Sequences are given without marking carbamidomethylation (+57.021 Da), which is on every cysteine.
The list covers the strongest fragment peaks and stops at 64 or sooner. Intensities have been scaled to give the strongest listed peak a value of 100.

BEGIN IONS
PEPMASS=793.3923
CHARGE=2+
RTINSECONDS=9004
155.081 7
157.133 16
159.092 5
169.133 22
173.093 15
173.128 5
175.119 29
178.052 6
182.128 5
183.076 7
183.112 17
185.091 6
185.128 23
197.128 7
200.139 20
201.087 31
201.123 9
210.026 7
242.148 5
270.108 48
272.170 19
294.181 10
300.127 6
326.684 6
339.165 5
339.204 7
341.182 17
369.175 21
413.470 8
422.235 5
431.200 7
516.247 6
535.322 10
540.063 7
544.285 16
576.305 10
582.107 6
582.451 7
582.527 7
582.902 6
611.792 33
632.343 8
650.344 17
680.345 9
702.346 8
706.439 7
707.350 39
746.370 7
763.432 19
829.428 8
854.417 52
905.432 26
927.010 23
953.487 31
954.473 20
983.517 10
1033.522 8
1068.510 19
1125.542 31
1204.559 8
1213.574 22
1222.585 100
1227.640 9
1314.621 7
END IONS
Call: LASTDDGYIDLQFK
Chance of being right: 90%
Precursor error: +1.8 ppm; Share of listed intensity explained: 15%; Cleavages seen: 9 of 13; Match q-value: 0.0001; Precursor neutral mass: 1584.770 Da; Stretches of unproven order: L1-A2, G7-Y8, F13-K14
Ions assigned: a2 at 157.133, b2 at 185.128, y2 at 294.181, y3 at 422.235, y4 at 535.322, y5-H2O at 632.343, y5 at 650.344, y6 at 763.432, y8 at 983.517, y10 at 1213.574, y11 at 1314.621

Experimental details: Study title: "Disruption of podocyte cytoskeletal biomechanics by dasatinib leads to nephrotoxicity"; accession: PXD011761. Sample: Mus musculus. Sample details: strain: conditionally immortalized mouse podocyte line; material: differentiated podocytes (cultured cells); treatment: dasatinib; dose: 2 µM; time: 1 h treatment; extract: phosphotyrosine immunoprecipitation, in-gel trypsin digest. Protease for the digest: trypsin. Data acquired on Q Exactive.